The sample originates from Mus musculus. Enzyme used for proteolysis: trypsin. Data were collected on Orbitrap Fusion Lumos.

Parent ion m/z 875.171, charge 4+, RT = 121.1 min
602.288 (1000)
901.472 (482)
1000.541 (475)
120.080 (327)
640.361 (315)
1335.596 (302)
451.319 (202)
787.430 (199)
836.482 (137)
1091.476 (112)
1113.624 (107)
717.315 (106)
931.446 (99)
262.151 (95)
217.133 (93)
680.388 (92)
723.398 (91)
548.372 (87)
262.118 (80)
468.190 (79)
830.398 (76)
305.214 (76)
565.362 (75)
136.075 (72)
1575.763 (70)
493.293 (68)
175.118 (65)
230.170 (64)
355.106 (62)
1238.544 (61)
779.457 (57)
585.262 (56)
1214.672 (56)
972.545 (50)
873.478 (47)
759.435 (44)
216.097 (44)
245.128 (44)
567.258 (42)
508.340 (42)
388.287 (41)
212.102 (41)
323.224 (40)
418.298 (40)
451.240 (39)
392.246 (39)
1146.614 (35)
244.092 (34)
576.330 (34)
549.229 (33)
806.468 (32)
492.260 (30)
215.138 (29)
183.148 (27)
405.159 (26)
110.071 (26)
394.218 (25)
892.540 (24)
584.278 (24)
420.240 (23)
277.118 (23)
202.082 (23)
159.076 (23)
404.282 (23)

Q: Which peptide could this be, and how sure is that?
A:
  (tmtpro)-STFFNVLTNSQASAENFPFC(cam)TIDPNESR | 0.99

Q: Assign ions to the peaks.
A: 175.118 is y1, 262.151 is y2, 602.288 is y5, 717.315 is y6, 830.398 is y7, 931.446 is y8, 1091.476 is y9, 1238.544 is y10, 1335.596 is y11, 392.246 is b1, 493.293 is b2, 640.361 is b3, 787.430 is b4, 901.472 is b5, 1000.541 is b6, 1113.624 is b7, 1214.672 is b8, 584.278 is y5-18, 585.262 is y5-17, 759.435 is a4, 873.478 is a5, 972.545 is a6, 159.076 is int(AS), 202.082 is int(NS), 212.102 is int(PN), 215.138 is int(LT), 216.097 is int(TN), 217.133 is int(FP-28), 244.092 is int(EN), 245.128 is int(FP), 262.118 is int(FN), 405.159 is int(PFC(cam)), 120.080 is imm(F), 305.214 is whole tag